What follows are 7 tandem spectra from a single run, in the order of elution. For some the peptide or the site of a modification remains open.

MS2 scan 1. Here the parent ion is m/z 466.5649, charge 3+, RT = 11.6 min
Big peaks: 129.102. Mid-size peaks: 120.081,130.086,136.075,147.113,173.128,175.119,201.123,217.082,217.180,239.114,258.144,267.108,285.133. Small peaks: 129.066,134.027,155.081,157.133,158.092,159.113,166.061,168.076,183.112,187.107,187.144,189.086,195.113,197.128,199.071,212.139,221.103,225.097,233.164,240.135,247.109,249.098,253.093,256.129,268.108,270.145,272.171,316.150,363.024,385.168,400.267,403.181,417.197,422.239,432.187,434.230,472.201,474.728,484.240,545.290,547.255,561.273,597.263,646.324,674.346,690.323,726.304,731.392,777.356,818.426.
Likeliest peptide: HESKEDHIFQK (likely)
Ions assigned:
ion	m/z
imm. F	120.081
y_1-H2O	129.102
y_1-NH3	130.086
y_1	147.113
a_2	239.114
b_2-H2O	249.098
y_2-NH3	258.144
b_2	267.108
y_3	422.239
b_7 2+	432.187
b_6	726.304

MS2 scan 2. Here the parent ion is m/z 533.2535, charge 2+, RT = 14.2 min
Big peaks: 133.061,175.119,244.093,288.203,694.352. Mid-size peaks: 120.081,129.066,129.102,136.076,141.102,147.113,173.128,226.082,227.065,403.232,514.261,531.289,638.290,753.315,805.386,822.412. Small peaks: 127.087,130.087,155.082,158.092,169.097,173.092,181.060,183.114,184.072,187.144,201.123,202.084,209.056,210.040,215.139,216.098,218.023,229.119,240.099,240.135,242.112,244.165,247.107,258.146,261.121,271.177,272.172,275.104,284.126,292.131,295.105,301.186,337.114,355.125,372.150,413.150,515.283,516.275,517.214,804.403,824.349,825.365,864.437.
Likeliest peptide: DQQYQDLR (confident)
Modified residues: none
Chemical formula: C44H68N14O17
Share of listed intensity explained: 55%
Protein: LEK1 (Cenpf, Q155P7)
Ions assigned:
ion	m/z
imm. Y	136.076
y_1-NH3	158.092
y_1	175.119
int(DL-CO)	201.123
a_2	216.098
b_2-H2O	226.082
b_2-NH3	227.065
int(DL)	229.119
b_2	244.093
y_2-NH3	271.177
y_2	288.203
int(QY)	292.131
b_3-NH3	355.125
b_3	372.150
y_3	403.232
y_4-NH3	514.261
y_4	531.289
y_5	694.352
y_6-H2O	804.403
y_6-NH3	805.386
y_6	822.412

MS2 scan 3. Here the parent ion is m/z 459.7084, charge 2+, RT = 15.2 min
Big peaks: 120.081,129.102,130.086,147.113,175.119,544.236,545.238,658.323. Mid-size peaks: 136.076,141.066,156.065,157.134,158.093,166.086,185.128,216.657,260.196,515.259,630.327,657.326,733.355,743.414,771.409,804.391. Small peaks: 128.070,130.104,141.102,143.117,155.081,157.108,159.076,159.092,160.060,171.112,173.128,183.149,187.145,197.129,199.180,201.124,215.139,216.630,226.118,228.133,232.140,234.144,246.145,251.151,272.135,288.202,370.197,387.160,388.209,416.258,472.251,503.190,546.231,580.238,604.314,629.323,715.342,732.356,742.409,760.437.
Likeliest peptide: unidentified

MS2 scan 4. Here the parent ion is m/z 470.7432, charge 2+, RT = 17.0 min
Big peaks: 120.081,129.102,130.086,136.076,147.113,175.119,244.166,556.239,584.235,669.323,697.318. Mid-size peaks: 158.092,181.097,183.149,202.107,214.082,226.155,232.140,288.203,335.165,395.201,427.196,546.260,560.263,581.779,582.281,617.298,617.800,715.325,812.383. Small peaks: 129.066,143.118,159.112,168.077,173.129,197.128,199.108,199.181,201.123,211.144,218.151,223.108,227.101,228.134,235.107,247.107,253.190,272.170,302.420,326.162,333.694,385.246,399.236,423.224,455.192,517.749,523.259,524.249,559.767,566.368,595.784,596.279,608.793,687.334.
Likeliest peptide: VPEPC[+58.0055]LPK (unlikely)
Ions assigned:
ion	m/z
y_1-H2O	129.102
y_1-NH3	130.086
y_1	147.113
b_2	197.128
y_2-H2O	226.155
y_2	244.166
b_4	423.224
a_5	556.239
b_5	584.235
a_6	669.323
b_6	697.318

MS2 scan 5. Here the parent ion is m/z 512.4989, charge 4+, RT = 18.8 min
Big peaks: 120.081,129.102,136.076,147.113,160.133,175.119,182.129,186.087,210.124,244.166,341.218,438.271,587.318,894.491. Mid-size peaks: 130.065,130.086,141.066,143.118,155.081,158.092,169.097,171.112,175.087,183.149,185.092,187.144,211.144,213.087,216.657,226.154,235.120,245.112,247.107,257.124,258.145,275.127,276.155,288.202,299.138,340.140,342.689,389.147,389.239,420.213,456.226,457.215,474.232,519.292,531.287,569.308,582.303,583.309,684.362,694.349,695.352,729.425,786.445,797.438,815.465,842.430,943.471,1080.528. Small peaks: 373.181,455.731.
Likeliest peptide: no confident match

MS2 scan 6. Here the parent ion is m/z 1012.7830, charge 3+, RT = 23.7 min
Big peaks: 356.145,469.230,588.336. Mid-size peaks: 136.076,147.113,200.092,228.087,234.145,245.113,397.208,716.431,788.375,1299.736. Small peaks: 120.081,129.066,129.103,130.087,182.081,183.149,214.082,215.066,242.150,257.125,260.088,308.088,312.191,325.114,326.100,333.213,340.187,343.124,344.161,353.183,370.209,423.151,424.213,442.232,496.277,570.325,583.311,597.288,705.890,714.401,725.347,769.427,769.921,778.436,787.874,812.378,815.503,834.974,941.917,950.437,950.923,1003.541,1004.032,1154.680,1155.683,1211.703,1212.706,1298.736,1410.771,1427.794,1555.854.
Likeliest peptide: unidentified

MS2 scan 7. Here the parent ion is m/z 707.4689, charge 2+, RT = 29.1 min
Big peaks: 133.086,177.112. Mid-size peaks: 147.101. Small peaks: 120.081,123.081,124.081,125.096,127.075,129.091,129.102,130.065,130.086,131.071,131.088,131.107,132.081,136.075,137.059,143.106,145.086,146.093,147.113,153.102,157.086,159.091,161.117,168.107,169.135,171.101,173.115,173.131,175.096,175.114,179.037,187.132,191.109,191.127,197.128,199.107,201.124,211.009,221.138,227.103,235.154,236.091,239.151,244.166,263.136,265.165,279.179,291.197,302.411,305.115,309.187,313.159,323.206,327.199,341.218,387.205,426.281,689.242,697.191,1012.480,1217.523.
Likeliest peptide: unknown

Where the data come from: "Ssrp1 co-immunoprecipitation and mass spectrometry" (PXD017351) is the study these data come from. Taxonomy: Mus musculus. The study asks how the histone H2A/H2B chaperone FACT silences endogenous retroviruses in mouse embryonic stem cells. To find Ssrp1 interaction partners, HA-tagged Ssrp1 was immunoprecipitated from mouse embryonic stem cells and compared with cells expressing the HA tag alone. The proteins had been digested by trypsin. The measurements used Q Exactive as the mass spectrometer and HCD for fragmentation.